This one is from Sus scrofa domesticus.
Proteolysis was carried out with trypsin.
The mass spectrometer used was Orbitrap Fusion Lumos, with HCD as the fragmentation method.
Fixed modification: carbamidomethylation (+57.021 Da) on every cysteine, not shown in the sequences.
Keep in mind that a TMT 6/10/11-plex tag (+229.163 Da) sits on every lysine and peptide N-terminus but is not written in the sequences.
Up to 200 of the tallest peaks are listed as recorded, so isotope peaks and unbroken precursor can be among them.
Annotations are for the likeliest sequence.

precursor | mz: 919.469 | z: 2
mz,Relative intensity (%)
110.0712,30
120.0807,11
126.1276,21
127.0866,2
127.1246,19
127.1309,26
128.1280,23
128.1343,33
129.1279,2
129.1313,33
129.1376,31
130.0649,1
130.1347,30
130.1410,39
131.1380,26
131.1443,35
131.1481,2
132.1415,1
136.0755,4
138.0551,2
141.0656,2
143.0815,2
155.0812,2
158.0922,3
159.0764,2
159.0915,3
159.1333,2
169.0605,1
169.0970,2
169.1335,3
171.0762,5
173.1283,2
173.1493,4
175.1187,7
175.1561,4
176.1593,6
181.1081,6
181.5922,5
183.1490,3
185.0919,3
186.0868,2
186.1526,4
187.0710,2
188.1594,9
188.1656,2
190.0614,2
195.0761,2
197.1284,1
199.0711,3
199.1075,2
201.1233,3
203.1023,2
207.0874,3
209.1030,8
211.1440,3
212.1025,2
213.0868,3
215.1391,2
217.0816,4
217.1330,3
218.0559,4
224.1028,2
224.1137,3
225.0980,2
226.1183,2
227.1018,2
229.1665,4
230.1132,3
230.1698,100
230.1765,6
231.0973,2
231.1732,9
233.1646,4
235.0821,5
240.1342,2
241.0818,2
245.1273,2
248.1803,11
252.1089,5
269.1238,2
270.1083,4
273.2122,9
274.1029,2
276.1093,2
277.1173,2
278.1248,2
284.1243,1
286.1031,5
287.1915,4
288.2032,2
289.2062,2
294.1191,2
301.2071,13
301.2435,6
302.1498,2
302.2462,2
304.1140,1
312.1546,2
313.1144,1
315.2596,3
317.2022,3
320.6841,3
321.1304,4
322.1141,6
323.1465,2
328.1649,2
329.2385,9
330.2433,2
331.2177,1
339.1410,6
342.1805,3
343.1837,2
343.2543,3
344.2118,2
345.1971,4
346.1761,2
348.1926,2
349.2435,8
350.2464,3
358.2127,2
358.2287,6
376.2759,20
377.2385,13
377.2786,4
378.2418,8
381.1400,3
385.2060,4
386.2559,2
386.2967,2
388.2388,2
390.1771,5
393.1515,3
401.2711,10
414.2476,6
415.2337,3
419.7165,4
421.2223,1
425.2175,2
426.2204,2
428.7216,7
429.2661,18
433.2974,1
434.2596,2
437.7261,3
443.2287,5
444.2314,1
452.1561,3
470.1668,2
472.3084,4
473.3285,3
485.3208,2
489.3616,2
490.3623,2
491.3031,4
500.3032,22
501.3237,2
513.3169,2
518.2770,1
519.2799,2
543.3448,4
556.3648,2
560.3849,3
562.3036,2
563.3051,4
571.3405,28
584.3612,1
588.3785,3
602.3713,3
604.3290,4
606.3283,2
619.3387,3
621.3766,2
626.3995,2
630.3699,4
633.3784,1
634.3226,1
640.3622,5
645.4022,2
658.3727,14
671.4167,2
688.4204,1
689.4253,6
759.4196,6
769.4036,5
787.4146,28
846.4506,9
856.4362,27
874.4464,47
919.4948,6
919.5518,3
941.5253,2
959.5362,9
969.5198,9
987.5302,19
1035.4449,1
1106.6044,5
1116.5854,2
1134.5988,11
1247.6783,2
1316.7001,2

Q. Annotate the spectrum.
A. y3 at 390.1771, b1 at 301.2071, b2 at 358.2287, b3 at 429.2661, b4 at 500.3032, b5 at 571.3405, b6 at 658.3727, b7 at 787.4146, b8 at 874.4464, b9 at 987.5302, b10 at 1134.5988, b11 at 1247.6783, b6-H2O at 640.3622, b7-H2O at 769.4036, b8-H2O at 856.4362, b9-H2O at 969.5198, b10-H2O at 1116.5854, b12-H2O at 1316.7001, a1 at 273.2122, a3 at 401.2711, a4 at 472.3084, a5 at 543.3448, a7 at 759.4196, a8 at 846.4506, a9 at 959.5362, a10 at 1106.6044, AS-H2O internal at 141.0656, AA internal at 143.0815, AS internal at 159.0764, SL-CO internal at 173.1283, HA-CO internal at 181.1081, SE-H2O internal at 199.0711, SL internal at 201.1233, HA internal at 209.1030, AAS-H2O internal at 212.1025, SE internal at 217.0816, NH-CO internal at 224.1137, AAS internal at 230.1132, NH internal at 252.1089, SES-H2O internal at 286.1031, SES internal at 304.1140, SNH-H2O internal at 321.1304, NHA internal at 323.1465, SNH internal at 339.1410, SLF internal at 348.1926, immonium H at 110.0712, immonium F at 120.0807, immonium Y at 136.0755, intact tag at 230.1698, tag reporter at 126.1276, tag reporter at 127.1246, tag reporter at 127.1309, tag reporter at 128.1280, tag reporter at 128.1343, tag reporter at 129.1279, tag reporter at 129.1313, tag reporter at 129.1376, tag reporter at 130.1347, tag reporter at 130.1410, tag reporter at 131.1380, tag reporter at 131.1443, tag reporter at 131.1481, tag reporter isotope at 132.1415, intact tag isotope at 231.1732

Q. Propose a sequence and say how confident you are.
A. AGAAASESLFISNHAY
Assignment confidence: very strong

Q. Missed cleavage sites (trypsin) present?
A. No missed cleavages.

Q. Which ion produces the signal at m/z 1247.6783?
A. The peak at m/z 1247.6783 belongs to b11, i.e. the first 11 residues (AGAAASESLFI), charge 1+.